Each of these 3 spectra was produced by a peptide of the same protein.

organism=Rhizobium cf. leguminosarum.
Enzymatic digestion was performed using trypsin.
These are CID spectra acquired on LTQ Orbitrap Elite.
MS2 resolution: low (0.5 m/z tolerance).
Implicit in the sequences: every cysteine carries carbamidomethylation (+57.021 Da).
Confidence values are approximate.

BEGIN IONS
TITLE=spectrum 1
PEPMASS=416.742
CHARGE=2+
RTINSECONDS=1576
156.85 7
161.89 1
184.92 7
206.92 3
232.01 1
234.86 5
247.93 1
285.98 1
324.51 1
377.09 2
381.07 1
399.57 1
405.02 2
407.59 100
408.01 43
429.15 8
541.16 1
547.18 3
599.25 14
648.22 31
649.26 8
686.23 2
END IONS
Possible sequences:
#1 ALTEGLTK, 0.95
Assignments: 156.85 a2, 184.92 b2, 285.98 b3, 407.59 p-H2O++, 547.18 y5, 648.22 y6, 649.26 y6 isotope, 686.23 b7

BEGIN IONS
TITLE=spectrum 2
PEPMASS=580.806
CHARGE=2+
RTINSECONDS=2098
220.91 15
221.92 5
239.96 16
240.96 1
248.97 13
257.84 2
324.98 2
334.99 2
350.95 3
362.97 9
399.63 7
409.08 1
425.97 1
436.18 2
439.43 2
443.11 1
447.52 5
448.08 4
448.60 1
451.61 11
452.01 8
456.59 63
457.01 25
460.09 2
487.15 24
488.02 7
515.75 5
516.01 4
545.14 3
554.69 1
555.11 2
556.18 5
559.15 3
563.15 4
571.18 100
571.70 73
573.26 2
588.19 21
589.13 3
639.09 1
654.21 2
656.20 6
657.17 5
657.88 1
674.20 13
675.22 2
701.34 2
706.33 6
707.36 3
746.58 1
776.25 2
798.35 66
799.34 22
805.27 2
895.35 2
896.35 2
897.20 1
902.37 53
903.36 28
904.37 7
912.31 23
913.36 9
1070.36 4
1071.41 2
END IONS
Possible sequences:
#1 TFNPITPSQR, 0.99
Assignments: 220.91 a2, 248.97 b2, 334.99 a3, 362.97 b3, 399.63 y7++, 456.59 y8++, 460.09 b4, 487.15 y4, 488.02 y4 isotope, 545.14 a5, 556.18 b5-NH3, 571.70 p-H2O++, 573.26 b5, 588.19 y5, 589.13 y5 isotope, 656.20 b6-H2O, 674.20 b6, 675.22 b6 isotope, 701.34 y6, 798.35 y7, 799.34 y7 isotope, 912.31 y8, 913.36 y8 isotope

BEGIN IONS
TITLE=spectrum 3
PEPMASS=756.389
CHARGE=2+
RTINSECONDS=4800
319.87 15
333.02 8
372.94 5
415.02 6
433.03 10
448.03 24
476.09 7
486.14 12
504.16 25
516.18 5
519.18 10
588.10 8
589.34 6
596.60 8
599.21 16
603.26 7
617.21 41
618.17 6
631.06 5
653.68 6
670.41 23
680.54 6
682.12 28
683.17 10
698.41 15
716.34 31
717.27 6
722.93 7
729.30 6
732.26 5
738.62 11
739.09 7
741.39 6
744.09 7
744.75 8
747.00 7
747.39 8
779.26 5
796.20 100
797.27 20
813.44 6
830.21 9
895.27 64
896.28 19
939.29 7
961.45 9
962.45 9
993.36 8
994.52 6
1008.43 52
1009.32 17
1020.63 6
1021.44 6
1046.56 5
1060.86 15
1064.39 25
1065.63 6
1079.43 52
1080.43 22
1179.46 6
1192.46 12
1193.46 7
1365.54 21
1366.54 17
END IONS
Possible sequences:
#1 TAFIALVNYADGEK, 0.99
Assignments: 319.87 b3, 333.02 y3, 415.02 b4-H2O, 433.03 b4, 448.03 y4, 476.09 a5, 486.14 b5-H2O, 504.16 b5, 519.18 y5, 596.60 y11++, 599.21 b6-H2O, 617.21 b6, 618.17 b6 isotope, 670.41 y12++, 682.12 y6, 683.17 y6 isotope, 716.34 b7, 717.27 b7 isotope, 747.39 p-H2O++, 779.26 y7-NH3, 796.20 y7, 797.27 y7 isotope, 813.44 b8-NH3, 830.21 b8, 895.27 y8, 896.28 y8 isotope, 993.36 b9, 994.52 b9 isotope, 1008.43 y9, 1009.32 y9 isotope, 1046.56 b10-H2O, 1064.39 b10, 1079.43 y10, 1080.43 y10 isotope, 1179.46 b11, 1192.46 y11, 1193.46 y11 isotope, 1365.54 b13, 1366.54 b13 isotope

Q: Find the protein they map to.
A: Large ribosomal subunit protein uL2 (rplB, B5ZYT8, Rhizobium leguminosarum).

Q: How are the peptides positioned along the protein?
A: TFNPITPSQR (5-14), ALTEGLTK (32-39), TAFIALVNYADGEK (88-101).

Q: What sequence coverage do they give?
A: Of 278 residues, they cover 32 (12%).